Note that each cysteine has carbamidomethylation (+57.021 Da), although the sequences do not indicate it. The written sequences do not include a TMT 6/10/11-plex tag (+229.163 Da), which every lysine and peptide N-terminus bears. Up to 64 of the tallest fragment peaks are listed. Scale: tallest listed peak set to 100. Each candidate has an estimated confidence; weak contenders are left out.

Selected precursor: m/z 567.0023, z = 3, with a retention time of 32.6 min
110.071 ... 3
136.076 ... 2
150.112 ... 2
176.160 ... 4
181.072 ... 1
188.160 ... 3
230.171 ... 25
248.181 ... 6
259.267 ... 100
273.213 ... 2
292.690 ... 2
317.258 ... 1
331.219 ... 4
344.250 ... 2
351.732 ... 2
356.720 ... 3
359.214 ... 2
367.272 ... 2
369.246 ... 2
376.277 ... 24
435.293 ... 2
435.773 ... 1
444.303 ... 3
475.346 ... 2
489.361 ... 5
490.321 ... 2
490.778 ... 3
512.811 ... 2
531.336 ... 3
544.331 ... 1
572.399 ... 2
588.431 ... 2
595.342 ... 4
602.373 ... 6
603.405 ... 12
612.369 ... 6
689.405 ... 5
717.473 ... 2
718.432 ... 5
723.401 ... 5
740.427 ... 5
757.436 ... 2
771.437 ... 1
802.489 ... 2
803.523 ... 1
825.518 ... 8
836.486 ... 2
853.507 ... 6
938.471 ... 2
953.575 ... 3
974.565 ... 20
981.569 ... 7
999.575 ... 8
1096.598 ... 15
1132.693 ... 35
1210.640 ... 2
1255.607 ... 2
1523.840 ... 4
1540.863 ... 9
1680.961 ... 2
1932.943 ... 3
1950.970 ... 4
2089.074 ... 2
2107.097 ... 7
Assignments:
cleaved tag	230.171
y1+	376.277
y2+	489.361
b3-NH3+	595.342
y3+	603.405
b3+	612.369
y4+	718.432
b4-NH3+	723.401
b4+	740.427
a5+	825.518
b5-NH3+	836.486
b5+	853.507
a6+	953.575
b6+	981.569
b7+	1096.598
b8+	1210.640
Call: RPEQLQDNLK, 0.99
Modified residues: only the fixed ones; Chemical formula: C68[13C]8H129N19[15N]2O22; Calculated monoisotopic mass: 1697.9830 Da; Error: +1.2 ppm; Share of listed intensity explained: 32%; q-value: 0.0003; Observed mass: 1697.985 Da

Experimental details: Species: Bacillus subtilis PY79. Sample conditions: strain: PY79; material: mature spores; extract: high pH reversed-phase peptide fraction; fraction: 4. Proteins were cut into peptides with trypsin. The mass spectrometer used for acquisition was Orbitrap Fusion.